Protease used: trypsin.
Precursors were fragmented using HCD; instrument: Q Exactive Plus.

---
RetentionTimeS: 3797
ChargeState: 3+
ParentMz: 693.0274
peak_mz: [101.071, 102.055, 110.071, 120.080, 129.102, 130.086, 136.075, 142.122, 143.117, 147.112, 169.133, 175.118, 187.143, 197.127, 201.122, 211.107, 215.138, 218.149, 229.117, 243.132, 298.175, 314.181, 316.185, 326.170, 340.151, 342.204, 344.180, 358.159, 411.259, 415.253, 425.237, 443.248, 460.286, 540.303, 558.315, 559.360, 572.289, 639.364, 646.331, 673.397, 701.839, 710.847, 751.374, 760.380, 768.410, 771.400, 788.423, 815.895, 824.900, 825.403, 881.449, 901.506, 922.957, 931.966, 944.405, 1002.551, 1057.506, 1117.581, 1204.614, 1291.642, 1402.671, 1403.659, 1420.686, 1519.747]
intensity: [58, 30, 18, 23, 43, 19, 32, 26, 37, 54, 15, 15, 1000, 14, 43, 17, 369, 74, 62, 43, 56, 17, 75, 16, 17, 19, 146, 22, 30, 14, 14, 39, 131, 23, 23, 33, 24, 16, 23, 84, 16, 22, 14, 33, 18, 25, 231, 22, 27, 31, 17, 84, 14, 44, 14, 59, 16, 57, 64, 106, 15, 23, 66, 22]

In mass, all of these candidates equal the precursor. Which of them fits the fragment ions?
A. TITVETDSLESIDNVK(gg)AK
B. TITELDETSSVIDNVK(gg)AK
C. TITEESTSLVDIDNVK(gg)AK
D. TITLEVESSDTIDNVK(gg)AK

D. The b and y ion matches total 14 for A, 14 for B, 12 for C and 21 for D.

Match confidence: near certain
Peak annotations: y1 +K = 147.112 | y2 +A = 218.149 | y3 +K(gg) = 460.286 | y5 +NV = 673.397 | y6 +D = 788.423 | y7 +I = 901.506 | y8 +T = 1002.551 | y9 +D = 1117.581 | y10 +S = 1204.614 | y11 +S = 1291.642 | y11^2 = 646.331 | y12 +E = 1420.686 | y12^2 = 710.847 | y13 +V = 1519.747 | y13^2 = 760.380 | y14^2 +E = 824.900 | y15^2 +L = 881.449 | y16^2 +T = 931.966 | b2 +TI = 215.138 | b3 +T = 316.185 | b5 +LE = 558.315 | y1-18 = 129.102 | y1-17 = 130.086 | y2-17 = 201.122 | y6-17 = 771.400 | y12-18 = 1402.671 | y12-17 = 1403.659 | y12-18^2 = 701.839 | y13-18^2 = 751.374 | y14-18^2 = 815.895 | y16-18^2 = 922.957 | b2-18 = 197.127 | b3-18 = 298.175 | b4-18 = 411.259 | b5-18 = 540.303 | b6-18 = 639.364 | b7-18 = 768.410 | b10-18 = 1057.506 | a2 = 187.143 | internal EV-18 = 211.107 | internal EV = 229.117 | internal LE = 243.132 | internal K(gg)A = 314.181 | internal TLE-18 = 326.170 | internal EVE-18 = 340.151 | internal LEV = 342.204 | internal TLE = 344.180 | internal EVE = 358.159 | internal TLEV = 443.248 | Imm-E = 102.055 | y14^2 13C = 825.403